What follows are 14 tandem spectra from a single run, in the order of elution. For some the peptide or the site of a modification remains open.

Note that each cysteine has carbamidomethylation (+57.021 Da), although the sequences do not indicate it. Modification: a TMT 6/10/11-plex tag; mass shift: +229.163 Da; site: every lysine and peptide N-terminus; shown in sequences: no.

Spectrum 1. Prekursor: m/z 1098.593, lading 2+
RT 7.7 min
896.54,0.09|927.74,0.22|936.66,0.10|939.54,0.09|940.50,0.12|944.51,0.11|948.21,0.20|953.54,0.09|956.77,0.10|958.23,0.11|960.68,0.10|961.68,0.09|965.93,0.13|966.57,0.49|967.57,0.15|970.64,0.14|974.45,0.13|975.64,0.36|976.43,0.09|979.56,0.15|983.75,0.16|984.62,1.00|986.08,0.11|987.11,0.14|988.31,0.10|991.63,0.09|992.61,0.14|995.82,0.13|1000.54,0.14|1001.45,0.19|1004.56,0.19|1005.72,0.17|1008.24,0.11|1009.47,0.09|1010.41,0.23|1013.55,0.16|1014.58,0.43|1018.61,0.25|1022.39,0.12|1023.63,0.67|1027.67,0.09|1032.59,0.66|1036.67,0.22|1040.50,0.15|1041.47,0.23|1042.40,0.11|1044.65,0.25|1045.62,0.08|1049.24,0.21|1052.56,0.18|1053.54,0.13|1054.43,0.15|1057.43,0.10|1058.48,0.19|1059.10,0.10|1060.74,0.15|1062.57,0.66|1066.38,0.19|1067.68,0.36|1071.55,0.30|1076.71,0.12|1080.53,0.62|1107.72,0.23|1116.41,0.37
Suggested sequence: no confident match

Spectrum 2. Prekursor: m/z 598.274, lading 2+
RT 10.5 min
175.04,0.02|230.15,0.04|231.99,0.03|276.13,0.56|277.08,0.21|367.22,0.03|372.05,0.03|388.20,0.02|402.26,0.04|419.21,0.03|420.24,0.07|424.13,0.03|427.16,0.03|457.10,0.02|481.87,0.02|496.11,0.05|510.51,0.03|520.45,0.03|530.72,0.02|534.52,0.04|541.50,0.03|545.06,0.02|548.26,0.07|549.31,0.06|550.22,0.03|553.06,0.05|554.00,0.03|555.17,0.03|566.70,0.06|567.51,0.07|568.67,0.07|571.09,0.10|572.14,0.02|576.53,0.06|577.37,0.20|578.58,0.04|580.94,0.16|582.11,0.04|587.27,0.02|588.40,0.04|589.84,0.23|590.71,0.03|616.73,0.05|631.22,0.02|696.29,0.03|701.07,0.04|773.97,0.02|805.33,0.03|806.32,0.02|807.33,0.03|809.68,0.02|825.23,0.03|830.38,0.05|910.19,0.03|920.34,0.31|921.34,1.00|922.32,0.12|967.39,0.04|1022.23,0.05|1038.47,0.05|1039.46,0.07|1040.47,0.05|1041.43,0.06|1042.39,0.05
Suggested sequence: GTCPCDTR [0.60]
Explained peaks:
175.04,0.02 "y1"|230.15,0.04 "?"|231.99,0.03 "?"|276.13,0.56 "y2"|277.08,0.21 "?"|367.22,0.03 "?"|372.05,0.03 "?"|388.20,0.02 "b2"|402.26,0.04 "?"|419.21,0.03 "?"|420.24,0.07 "?"|424.13,0.03 "?"|427.16,0.03 "?"|457.10,0.02 "?"|481.87,0.02 "?"|496.11,0.05 "?"|510.51,0.03 "?"|520.45,0.03 "?"|530.72,0.02 "?"|534.52,0.04 "?"|541.50,0.03 "?"|545.06,0.02 "?"|548.26,0.07 "b3"|549.31,0.06 "?"|550.22,0.03 "?"|553.06,0.05 "?"|554.00,0.03 "?"|555.17,0.03 "?"|566.70,0.06 "?"|567.51,0.07 "?"|568.67,0.07 "?"|571.09,0.10 "?"|572.14,0.02 "?"|576.53,0.06 "?"|577.37,0.20 "?"|578.58,0.04 "?"|580.94,0.16 "?"|582.11,0.04 "?"|587.27,0.02 "?"|588.40,0.04 "?"|589.84,0.23 "?"|590.71,0.03 "?"|616.73,0.05 "?"|631.22,0.02 "y5-17"|696.29,0.03 "?"|701.07,0.04 "?"|773.97,0.02 "?"|805.33,0.03 "b5"|806.32,0.02 "?"|807.33,0.03 "?"|809.68,0.02 "?"|825.23,0.03 "?"|830.38,0.05 "?"|910.19,0.03 "?"|920.34,0.31 "b6"|921.34,1.00 "?"|922.32,0.12 "?"|967.39,0.04 "?"|1022.23,0.05 "?"|1038.47,0.05 "?"|1039.46,0.07 "?"|1040.47,0.05 "?"|1041.43,0.06 "?"|1042.39,0.05 "?"

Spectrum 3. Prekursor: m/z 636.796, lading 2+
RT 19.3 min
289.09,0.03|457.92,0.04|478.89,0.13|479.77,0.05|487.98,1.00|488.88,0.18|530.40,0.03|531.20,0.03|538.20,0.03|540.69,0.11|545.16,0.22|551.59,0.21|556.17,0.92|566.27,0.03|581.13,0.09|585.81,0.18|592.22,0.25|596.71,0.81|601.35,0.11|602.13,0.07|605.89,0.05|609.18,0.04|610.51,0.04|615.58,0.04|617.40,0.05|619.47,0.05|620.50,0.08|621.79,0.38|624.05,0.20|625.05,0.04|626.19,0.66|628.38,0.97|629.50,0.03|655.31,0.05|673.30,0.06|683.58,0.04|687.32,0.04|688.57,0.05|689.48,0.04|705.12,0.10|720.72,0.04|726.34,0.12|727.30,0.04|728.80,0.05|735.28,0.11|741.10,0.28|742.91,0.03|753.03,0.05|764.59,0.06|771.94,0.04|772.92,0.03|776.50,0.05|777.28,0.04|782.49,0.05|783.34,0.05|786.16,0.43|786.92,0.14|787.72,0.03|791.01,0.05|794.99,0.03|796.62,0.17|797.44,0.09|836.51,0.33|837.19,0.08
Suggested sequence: not identified

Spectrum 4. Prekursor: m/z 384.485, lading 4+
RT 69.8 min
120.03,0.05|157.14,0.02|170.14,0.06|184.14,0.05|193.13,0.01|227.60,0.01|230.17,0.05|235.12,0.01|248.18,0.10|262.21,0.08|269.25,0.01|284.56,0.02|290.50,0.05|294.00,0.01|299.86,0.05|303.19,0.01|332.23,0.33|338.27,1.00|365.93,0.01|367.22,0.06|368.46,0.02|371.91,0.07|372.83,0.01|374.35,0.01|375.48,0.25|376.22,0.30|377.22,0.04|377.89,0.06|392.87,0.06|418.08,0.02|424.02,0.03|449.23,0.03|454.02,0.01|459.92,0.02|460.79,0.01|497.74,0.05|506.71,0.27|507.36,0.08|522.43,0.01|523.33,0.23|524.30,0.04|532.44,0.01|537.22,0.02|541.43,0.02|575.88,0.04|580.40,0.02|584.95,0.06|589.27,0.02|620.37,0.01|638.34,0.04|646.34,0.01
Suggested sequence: HSSSSSKK [0.55]
Explained peaks:
120.03,0.05 "?"|157.14,0.02 "?"|170.14,0.06 "?"|184.14,0.05 "?"|193.13,0.01 "?"|227.60,0.01 "?"|230.17,0.05 "?"|235.12,0.01 "?"|248.18,0.10 "?"|262.21,0.08 "?"|269.25,0.01 "?"|284.56,0.02 "?"|290.50,0.05 "?"|294.00,0.01 "?"|299.86,0.05 "?"|303.19,0.01 "?"|332.23,0.33 "y5^3"|338.27,1.00 "?"|365.93,0.01 "?"|367.22,0.06 "b1"|368.46,0.02 "?"|371.91,0.07 "?"|372.83,0.01 "?"|374.35,0.01 "?"|375.48,0.25 "?"|376.22,0.30 "y1"|377.22,0.04 "y1 iso1"|377.89,0.06 "?"|392.87,0.06 "?"|418.08,0.02 "?"|424.02,0.03 "?"|449.23,0.03 "?"|454.02,0.01 "?"|459.92,0.02 "?"|460.79,0.01 "?"|497.74,0.05 "y5^2"|506.71,0.27 "?"|507.36,0.08 "?"|522.43,0.01 "?"|523.33,0.23 "b3-18"|524.30,0.04 "b3-18 iso1"|532.44,0.01 "?"|537.22,0.02 "?"|541.43,0.02 "?"|575.88,0.04 "?"|580.40,0.02 "b7^2"|584.95,0.06 "y7^2"|589.27,0.02 "?"|620.37,0.01 "?"|638.34,0.04 "?"|646.34,0.01 "?"

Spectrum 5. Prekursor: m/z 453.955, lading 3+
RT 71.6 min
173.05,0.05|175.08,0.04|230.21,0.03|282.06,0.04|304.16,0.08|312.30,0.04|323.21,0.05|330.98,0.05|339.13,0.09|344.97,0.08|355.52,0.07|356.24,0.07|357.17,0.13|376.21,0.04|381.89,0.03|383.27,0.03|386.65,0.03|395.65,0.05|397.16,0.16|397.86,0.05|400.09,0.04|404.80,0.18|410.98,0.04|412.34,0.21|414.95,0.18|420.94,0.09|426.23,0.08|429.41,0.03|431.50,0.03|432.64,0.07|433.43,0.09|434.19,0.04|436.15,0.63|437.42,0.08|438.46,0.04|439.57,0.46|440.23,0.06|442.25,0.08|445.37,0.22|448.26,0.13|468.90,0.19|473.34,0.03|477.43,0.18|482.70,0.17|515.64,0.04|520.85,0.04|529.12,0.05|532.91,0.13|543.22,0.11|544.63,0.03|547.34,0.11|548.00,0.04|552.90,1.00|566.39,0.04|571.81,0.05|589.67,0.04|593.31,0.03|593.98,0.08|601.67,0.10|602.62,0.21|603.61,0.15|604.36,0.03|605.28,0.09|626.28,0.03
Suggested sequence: no reliable match

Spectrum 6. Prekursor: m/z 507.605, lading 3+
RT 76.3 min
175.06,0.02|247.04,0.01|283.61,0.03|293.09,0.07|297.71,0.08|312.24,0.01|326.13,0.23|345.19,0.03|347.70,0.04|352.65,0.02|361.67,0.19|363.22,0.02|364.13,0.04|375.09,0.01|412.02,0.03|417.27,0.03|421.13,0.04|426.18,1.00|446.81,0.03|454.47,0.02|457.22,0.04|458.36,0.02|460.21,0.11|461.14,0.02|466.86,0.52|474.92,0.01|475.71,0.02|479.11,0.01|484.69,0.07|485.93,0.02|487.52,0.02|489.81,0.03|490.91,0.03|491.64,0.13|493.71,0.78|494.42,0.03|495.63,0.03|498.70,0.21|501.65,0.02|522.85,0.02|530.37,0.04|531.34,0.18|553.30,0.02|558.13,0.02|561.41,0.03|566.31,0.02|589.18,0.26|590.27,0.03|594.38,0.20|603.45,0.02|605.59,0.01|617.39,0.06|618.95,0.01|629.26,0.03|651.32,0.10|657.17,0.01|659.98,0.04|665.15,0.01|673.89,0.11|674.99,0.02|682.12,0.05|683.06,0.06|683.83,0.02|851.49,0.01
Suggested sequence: DDEFRVNQLR [0.95]
Modifications: only the fixed ones | Organism: Mus musculus
Explained peaks:
175.06,0.02 "?"|247.04,0.01 "?"|283.61,0.03 "?"|293.09,0.07 "?"|297.71,0.08 "?"|312.24,0.01 "?"|326.13,0.23 "?"|345.19,0.03 "b1"|347.70,0.04 "?"|352.65,0.02 "?"|361.67,0.19 "?"|363.22,0.02 "?"|364.13,0.04 "?"|375.09,0.01 "?"|412.02,0.03 "?"|417.27,0.03 "?"|421.13,0.04 "?"|426.18,1.00 "?"|446.81,0.03 "b5^2"|454.47,0.02 "?"|457.22,0.04 "?"|458.36,0.02 "?"|460.21,0.11 "b2"|461.14,0.02 "b2 iso1"|466.86,0.52 "y7^2"|474.92,0.01 "?"|475.71,0.02 "?"|479.11,0.01 "?"|484.69,0.07 "?"|485.93,0.02 "?"|487.52,0.02 "?"|489.81,0.03 "?"|490.91,0.03 "?"|491.64,0.13 "?"|493.71,0.78 "?"|494.42,0.03 "?"|495.63,0.03 "?"|498.70,0.21 "?"|501.65,0.02 "?"|522.85,0.02 "?"|530.37,0.04 "y4"|531.34,0.18 "y8^2"|553.30,0.02 "?"|558.13,0.02 "?"|561.41,0.03 "?"|566.31,0.02 "?"|589.18,0.26 "b3"|590.27,0.03 "b3 iso1"|594.38,0.20 "?"|603.45,0.02 "?"|605.59,0.01 "?"|617.39,0.06 "b8^2"|618.95,0.01 "?"|629.26,0.03 "y5"|651.32,0.10 "?"|657.17,0.01 "?"|659.98,0.04 "?"|665.15,0.01 "?"|673.89,0.11 "b9^2"|674.99,0.02 "?"|682.12,0.05 "?"|683.06,0.06 "?"|683.83,0.02 "?"|851.49,0.01 "?"

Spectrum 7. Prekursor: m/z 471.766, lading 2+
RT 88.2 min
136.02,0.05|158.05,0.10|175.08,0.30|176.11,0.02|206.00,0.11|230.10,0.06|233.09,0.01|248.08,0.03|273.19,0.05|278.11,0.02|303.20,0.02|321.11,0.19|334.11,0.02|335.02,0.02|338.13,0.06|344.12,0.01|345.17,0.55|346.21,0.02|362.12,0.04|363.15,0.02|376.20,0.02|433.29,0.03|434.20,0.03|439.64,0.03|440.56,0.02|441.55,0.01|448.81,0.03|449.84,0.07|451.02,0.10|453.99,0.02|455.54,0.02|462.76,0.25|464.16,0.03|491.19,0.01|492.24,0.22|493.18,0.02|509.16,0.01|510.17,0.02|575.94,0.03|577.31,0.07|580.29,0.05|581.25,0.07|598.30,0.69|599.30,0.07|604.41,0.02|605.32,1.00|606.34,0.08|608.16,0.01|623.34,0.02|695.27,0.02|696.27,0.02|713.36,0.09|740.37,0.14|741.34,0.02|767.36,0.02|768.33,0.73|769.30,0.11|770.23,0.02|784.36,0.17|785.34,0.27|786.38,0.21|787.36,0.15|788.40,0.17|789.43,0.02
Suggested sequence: unassigned

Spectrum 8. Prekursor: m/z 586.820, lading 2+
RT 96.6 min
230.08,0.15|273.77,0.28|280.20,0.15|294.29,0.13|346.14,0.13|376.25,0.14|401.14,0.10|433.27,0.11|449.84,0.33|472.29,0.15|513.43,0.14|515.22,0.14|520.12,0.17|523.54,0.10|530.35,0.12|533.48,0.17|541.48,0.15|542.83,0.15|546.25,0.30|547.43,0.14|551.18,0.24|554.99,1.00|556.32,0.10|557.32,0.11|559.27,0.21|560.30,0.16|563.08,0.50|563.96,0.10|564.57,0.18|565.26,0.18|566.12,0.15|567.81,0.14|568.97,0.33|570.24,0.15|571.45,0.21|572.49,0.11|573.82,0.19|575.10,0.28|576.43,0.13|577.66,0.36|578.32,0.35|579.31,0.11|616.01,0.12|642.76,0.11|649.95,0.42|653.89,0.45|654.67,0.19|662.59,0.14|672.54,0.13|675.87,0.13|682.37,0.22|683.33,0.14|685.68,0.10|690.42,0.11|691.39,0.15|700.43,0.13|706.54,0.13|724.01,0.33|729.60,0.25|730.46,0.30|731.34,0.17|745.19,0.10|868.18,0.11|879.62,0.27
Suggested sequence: no peptide assigned

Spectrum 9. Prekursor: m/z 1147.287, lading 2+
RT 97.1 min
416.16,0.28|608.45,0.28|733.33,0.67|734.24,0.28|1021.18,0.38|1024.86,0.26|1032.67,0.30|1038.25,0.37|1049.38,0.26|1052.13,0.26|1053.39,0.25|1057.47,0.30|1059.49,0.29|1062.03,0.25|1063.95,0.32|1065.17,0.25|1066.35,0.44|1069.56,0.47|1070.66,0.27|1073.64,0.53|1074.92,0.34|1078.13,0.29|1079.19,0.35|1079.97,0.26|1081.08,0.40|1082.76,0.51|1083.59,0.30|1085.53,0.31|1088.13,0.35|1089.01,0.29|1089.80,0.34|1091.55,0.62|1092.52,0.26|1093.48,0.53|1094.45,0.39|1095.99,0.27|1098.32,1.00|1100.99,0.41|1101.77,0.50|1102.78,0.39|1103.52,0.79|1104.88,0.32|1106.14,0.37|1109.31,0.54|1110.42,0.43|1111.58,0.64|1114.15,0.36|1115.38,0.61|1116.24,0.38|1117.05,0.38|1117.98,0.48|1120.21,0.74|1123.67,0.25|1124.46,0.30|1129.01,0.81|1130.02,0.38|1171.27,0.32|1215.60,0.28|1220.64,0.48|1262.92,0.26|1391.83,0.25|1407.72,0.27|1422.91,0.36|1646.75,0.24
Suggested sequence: unidentified

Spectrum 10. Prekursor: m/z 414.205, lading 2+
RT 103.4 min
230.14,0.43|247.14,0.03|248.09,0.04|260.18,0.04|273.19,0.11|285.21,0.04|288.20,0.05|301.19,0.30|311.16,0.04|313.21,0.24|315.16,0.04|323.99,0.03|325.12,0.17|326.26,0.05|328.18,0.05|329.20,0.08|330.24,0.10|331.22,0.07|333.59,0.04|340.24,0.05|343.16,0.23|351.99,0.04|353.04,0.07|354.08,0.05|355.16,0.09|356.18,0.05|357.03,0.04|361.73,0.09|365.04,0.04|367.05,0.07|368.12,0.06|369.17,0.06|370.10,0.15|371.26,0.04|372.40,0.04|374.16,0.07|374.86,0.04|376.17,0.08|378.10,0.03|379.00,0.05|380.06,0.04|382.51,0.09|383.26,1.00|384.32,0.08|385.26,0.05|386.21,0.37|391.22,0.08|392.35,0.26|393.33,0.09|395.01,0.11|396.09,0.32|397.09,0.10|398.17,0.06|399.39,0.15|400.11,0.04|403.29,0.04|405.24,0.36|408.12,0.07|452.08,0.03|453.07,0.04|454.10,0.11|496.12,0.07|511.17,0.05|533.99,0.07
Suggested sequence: unidentified

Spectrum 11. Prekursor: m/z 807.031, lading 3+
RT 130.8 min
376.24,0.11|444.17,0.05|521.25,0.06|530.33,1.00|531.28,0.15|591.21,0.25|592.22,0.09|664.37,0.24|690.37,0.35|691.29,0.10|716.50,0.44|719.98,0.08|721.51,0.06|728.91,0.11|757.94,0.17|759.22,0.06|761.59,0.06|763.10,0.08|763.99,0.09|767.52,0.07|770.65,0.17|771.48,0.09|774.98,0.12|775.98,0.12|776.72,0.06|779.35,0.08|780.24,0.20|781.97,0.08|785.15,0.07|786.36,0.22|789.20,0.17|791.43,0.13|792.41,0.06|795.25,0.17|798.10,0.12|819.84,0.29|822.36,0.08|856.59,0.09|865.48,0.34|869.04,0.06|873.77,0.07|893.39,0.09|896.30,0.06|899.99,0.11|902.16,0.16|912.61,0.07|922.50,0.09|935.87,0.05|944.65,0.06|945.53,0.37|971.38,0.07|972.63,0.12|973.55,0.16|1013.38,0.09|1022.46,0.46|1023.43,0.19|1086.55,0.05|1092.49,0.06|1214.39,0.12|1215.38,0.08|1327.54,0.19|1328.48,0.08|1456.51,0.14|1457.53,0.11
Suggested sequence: ECCEYDQIECLCPGK [0.98]
Modifications: only the fixed ones | Organism: Mus musculus
Explained peaks:
376.24,0.11 "y1"|444.17,0.05 "?"|521.25,0.06 "?"|530.33,1.00 "y3"|531.28,0.15 "y3 iso1"|591.21,0.25 "?"|592.22,0.09 "?"|664.37,0.24 "b8^2"|690.37,0.35 "y4"|691.29,0.10 "y4 iso1"|716.50,0.44 "?"|719.98,0.08 "b9-18^2"|721.51,0.06 "?"|728.91,0.11 "b9^2"|757.94,0.17 "?"|759.22,0.06 "?"|761.59,0.06 "?"|763.10,0.08 "?"|763.99,0.09 "?"|767.52,0.07 "?"|770.65,0.17 "?"|771.48,0.09 "?"|774.98,0.12 "?"|775.98,0.12 "?"|776.72,0.06 "?"|779.35,0.08 "?"|780.24,0.20 "?"|781.97,0.08 "?"|785.15,0.07 "?"|786.36,0.22 "y5-17"|789.20,0.17 "?"|791.43,0.13 "?"|792.41,0.06 "?"|795.25,0.17 "?"|798.10,0.12 "?"|819.84,0.29 "?"|822.36,0.08 "?"|856.59,0.09 "?"|865.48,0.34 "b11^2"|869.04,0.06 "?"|873.77,0.07 "?"|893.39,0.09 "?"|896.30,0.06 "?"|899.99,0.11 "?"|902.16,0.16 "?"|912.61,0.07 "?"|922.50,0.09 "?"|935.87,0.05 "?"|944.65,0.06 "?"|945.53,0.37 "b12^2"|971.38,0.07 "b5"|972.63,0.12 "?"|973.55,0.16 "?"|1013.38,0.09 "b14-18^2"|1022.46,0.46 "b14^2"|1023.43,0.19 "?"|1086.55,0.05 "b6"|1092.49,0.06 "y7"|1214.39,0.12 "b7"|1215.38,0.08 "b7 iso1"|1327.54,0.19 "b8"|1328.48,0.08 "b8 iso1"|1456.51,0.14 "b9"|1457.53,0.11 "b9 iso1"

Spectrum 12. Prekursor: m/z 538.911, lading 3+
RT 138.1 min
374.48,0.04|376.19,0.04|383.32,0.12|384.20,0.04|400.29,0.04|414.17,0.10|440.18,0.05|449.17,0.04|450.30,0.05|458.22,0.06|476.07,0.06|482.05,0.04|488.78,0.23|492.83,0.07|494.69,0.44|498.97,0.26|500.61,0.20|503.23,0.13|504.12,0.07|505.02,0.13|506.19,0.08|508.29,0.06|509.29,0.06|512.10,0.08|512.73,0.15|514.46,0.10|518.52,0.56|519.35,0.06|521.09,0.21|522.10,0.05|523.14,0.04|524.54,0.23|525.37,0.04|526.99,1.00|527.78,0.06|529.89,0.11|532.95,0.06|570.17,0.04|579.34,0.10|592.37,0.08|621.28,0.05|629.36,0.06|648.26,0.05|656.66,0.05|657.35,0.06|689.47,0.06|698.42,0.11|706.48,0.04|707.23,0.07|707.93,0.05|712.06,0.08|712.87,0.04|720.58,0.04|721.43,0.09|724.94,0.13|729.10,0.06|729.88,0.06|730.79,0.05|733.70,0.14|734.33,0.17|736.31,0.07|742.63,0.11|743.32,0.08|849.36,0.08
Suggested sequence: unknown

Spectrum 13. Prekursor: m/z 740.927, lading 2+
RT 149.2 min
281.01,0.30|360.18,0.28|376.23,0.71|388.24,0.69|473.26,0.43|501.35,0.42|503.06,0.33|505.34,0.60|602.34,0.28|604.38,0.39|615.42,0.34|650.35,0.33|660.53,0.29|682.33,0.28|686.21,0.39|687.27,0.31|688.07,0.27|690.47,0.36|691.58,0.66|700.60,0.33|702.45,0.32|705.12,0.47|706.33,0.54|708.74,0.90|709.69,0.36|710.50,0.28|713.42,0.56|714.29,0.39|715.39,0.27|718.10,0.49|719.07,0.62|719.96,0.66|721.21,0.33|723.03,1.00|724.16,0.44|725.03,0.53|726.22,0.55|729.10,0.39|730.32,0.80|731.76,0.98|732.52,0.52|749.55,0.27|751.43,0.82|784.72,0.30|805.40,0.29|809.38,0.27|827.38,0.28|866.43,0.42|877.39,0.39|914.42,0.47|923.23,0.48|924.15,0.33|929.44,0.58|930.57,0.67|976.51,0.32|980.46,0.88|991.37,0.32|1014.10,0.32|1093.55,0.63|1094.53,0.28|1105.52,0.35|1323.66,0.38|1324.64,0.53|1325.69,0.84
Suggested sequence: ASIQTM[Oxidation]VEK [0.50]
Explained peaks:
281.01,0.30 "?"|360.18,0.28 "a2"|376.23,0.71 "y1"|388.24,0.69 "b2"|473.26,0.43 "a3"|501.35,0.42 "b3"|503.06,0.33 "?"|505.34,0.60 "y2"|602.34,0.28 "?"|604.38,0.39 "y3"|615.42,0.34 "?"|650.35,0.33 "?"|660.53,0.29 "?"|682.33,0.28 "?"|686.21,0.39 "?"|687.27,0.31 "?"|688.07,0.27 "?"|690.47,0.36 "?"|691.58,0.66 "?"|700.60,0.33 "?"|702.45,0.32 "?"|705.12,0.47 "?"|706.33,0.54 "?"|708.74,0.90 "?"|709.69,0.36 "?"|710.50,0.28 "?"|713.42,0.56 "?"|714.29,0.39 "?"|715.39,0.27 "?"|718.10,0.49 "?"|719.07,0.62 "?"|719.96,0.66 "?"|721.21,0.33 "?"|723.03,1.00 "?"|724.16,0.44 "?"|725.03,0.53 "?"|726.22,0.55 "?"|729.10,0.39 "?"|730.32,0.80 "b5"|731.76,0.98 "precursor-18^2"|732.52,0.52 "?"|749.55,0.27 "?"|751.43,0.82 "y4"|784.72,0.30 "?"|805.40,0.29 "?"|809.38,0.27 "?"|827.38,0.28 "?"|866.43,0.42 "?"|877.39,0.39 "b6"|914.42,0.47 "?"|923.23,0.48 "?"|924.15,0.33 "?"|929.44,0.58 "?"|930.57,0.67 "?"|976.51,0.32 "b7"|980.46,0.88 "y6"|991.37,0.32 "?"|1014.10,0.32 "?"|1093.55,0.63 "y7"|1094.53,0.28 "y7 iso1"|1105.52,0.35 "b8"|1323.66,0.38 "?"|1324.64,0.53 "?"|1325.69,0.84 "?"

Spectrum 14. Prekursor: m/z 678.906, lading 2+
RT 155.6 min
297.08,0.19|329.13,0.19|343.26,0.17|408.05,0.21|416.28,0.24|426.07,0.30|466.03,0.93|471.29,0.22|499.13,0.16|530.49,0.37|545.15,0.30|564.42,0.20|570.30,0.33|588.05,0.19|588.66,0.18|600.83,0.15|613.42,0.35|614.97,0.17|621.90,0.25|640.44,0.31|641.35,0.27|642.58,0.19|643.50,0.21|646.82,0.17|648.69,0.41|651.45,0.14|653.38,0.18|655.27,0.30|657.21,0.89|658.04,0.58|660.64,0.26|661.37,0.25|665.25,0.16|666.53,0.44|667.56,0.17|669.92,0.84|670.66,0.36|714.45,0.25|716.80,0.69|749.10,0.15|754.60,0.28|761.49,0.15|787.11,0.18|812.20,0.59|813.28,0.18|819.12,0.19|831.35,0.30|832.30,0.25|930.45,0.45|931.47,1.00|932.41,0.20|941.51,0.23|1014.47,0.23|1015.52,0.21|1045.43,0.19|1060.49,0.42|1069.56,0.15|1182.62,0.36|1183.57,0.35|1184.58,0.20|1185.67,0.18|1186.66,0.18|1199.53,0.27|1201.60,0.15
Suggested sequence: IQVLEEQLR [0.75]
Explained peaks:
297.08,0.19 "?"|329.13,0.19 "?"|343.26,0.17 "b1"|408.05,0.21 "?"|416.28,0.24 "y3"|426.07,0.30 "?"|466.03,0.93 "?"|471.29,0.22 "b2"|499.13,0.16 "?"|530.49,0.37 "?"|545.15,0.30 "y4"|564.42,0.20 "?"|570.30,0.33 "b3"|588.05,0.19 "?"|588.66,0.18 "?"|600.83,0.15 "?"|613.42,0.35 "?"|614.97,0.17 "?"|621.90,0.25 "?"|640.44,0.31 "?"|641.35,0.27 "?"|642.58,0.19 "?"|643.50,0.21 "?"|646.82,0.17 "?"|648.69,0.41 "?"|651.45,0.14 "?"|653.38,0.18 "?"|655.27,0.30 "?"|657.21,0.89 "?"|658.04,0.58 "?"|660.64,0.26 "?"|661.37,0.25 "?"|665.25,0.16 "b4-18"|666.53,0.44 "?"|667.56,0.17 "?"|669.92,0.84 "precursor-18^2"|670.66,0.36 "precursor-17^2"|714.45,0.25 "?"|716.80,0.69 "?"|749.10,0.15 "?"|754.60,0.28 "?"|761.49,0.15 "?"|787.11,0.18 "?"|812.20,0.59 "?"|813.28,0.18 "?"|819.12,0.19 "?"|831.35,0.30 "?"|832.30,0.25 "?"|930.45,0.45 "?"|931.47,1.00 "?"|932.41,0.20 "?"|941.51,0.23 "b6"|1014.47,0.23 "y8"|1015.52,0.21 "?"|1045.43,0.19 "?"|1060.49,0.42 "?"|1069.56,0.15 "b7"|1182.62,0.36 "b8"|1183.57,0.35 "?"|1184.58,0.20 "?"|1185.67,0.18 "?"|1186.66,0.18 "?"|1199.53,0.27 "?"|1201.60,0.15 "?"

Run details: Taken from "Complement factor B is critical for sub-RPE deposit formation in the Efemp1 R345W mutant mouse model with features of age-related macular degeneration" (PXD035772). Sample species: Mus musculus. Cleaved with trypsin. MS2 spectra: CID, acquired on Orbitrap Fusion Lumos. Fragment masses are of low resolution, good to about 0.5 m/z.